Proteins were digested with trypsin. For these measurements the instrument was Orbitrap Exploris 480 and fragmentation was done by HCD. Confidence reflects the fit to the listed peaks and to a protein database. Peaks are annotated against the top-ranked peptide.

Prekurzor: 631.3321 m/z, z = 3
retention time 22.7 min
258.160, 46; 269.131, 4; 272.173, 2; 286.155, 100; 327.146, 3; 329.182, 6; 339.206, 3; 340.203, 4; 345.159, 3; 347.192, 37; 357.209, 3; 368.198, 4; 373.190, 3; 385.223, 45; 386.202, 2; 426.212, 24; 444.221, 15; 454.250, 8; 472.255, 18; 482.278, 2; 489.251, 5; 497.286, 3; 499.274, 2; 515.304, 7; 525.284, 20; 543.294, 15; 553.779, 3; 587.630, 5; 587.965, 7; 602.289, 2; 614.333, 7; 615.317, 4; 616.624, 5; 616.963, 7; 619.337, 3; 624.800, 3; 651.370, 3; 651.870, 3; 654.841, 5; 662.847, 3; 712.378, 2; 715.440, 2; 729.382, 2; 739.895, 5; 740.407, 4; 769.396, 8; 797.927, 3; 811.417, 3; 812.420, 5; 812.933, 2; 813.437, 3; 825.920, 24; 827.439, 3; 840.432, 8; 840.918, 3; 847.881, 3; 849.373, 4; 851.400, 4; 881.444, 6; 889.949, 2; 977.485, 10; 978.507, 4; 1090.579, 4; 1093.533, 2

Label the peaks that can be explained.
y6 712.38
y7 +G 769.40
y8 +A 840.43
y9 +H 977.49
y9^2 489.25
y10 +I 1090.58
y11^2 +F 619.34
y12^2 +A 654.84
y14^2 +GL 739.90
y16^2 +GD 825.92
y17^2 +Q 889.95
y2-18 286.16
y17-17^2 881.44
b11-17^2 553.78
internal GGTL 329.18

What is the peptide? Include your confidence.
LQGDGLAFIHAGGTLHER - firm

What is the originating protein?
TIGR00266 family protein (MXAN_0412, Q1DF90), residues 153 to 170.

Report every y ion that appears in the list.
y6, y7, y8, y9, y10, y11, y12, y14, y16 and y17.

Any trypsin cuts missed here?
Missed sites: 0.